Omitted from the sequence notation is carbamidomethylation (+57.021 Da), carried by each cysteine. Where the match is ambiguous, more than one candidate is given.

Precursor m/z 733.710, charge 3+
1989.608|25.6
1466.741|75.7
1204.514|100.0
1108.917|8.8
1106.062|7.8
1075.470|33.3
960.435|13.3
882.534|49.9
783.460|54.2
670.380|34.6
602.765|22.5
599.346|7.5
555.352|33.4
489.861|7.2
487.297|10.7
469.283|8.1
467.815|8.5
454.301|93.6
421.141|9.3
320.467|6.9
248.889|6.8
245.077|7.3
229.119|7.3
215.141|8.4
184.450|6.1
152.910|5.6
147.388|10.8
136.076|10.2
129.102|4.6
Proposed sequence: QREQSTTEDEIVIDTPPLK [probable]
Formula: C93H155N25O36
Monoisotopic mass: 2198.1067 Da
Backbone bonds with an ion: 8 of 18
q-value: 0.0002
From protein: INO80 complex subunit B (LOC113505931, A0A7E5WUU3)
Residues: 5-23
Species: Trichoplusia ni
Observed mass: 2198.108 Da
Fragment matches:
1204.514,b10
454.301,y4
783.460,y7
882.534,y8
670.380,y6
555.352,y5
1075.470,b9
602.765,b10^2+
960.435,b8
229.119,ID internal
245.077,ED internal
129.102,y1-H2O

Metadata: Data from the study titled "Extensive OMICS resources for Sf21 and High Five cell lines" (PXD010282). Species listed for the study: Spodoptera frugiperda and Trichoplusia ni. Sample conditions: strain: High Five; material: cells; extract: tryptic peptides, high pH reversed-phase prefractionated; method: MaxQuant Andromeda peak list, HCD FTMS. The digest was prepared with trypsin. Processing: isotope clusters collapsed and converted to charge 1; other peaks left as measured.